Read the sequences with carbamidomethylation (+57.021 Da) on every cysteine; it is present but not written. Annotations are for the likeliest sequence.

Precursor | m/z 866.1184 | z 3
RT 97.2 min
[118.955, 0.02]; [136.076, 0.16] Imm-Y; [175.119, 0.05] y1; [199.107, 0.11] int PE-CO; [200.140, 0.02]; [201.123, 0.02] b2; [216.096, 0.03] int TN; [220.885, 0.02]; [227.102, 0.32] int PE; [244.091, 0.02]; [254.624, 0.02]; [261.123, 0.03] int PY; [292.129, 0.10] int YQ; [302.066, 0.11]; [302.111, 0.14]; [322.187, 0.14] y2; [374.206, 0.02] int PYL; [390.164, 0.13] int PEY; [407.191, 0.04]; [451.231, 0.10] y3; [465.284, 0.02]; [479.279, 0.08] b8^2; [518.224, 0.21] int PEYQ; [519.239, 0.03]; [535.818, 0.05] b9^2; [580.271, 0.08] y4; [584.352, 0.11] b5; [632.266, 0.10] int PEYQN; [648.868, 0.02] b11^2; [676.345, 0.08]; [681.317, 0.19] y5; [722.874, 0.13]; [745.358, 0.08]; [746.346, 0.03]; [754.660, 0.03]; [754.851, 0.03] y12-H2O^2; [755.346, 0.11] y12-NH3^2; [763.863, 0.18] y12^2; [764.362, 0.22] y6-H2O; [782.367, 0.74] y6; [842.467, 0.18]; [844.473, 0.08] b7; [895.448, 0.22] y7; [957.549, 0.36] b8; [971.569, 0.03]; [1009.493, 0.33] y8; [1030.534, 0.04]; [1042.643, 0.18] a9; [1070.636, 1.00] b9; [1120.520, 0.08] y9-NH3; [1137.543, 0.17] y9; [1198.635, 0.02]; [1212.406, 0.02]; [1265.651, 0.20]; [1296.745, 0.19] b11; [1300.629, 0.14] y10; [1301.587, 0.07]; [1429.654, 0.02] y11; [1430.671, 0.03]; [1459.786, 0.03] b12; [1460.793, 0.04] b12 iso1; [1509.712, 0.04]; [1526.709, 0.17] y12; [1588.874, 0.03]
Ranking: {"VTNLRPYLLPEYQNITTEEFR": "confident"}
Mods: none | Molecular formula: C118H182N30O36 | Explained intensity: 81% | Bond coverage: 16 of 20 | Protein match: lipoate--protein ligase (BSQ49_00285, A0A3S6QR19) | Position in protein: 182-202 | Species: Liquorilactobacillus hordei

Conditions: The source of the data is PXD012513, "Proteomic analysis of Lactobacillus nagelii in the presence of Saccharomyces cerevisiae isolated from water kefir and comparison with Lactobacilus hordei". Sample details: organism: Liquorilactobacillus hordei; strain: TMW 1.1822; material: whole culture cells; treatment: none (single culture); time: 10 hour; medium: water kefir medium. Protein cleavage by trypsin. The spectra come from Q Exactive HF, and fragmentation was by HCD.